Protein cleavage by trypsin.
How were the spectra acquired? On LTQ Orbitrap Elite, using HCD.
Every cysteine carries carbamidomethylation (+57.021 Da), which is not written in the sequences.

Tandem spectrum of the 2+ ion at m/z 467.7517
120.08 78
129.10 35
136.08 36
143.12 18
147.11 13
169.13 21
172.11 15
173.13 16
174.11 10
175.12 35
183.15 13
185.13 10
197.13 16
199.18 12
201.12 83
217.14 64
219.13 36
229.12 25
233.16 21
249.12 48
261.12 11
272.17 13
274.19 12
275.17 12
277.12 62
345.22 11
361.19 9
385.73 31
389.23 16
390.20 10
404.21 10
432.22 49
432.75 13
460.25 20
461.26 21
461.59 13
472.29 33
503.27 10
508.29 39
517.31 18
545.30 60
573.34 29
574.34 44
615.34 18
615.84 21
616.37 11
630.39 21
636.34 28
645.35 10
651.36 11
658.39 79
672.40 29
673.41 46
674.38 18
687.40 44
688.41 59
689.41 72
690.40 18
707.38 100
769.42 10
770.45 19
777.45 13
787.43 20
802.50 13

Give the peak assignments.
175.12 [y1]; 432.22 [y4]; 545.30 [y5]; 658.39 [y6]; 787.43 [y7]; 277.12 [b2]; 390.20 [b3]; 769.42 [y7-H2O]; 249.12 [a2]; 120.08 [Imm-F]

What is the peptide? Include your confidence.
FEIIAGER (99%)
Likely interfering peptide: MIALVEGAK [z=2] - 147.11 [y1]; 275.17 [y3]; 404.21 [y4]; 616.37 [y6]; 687.40 [y7]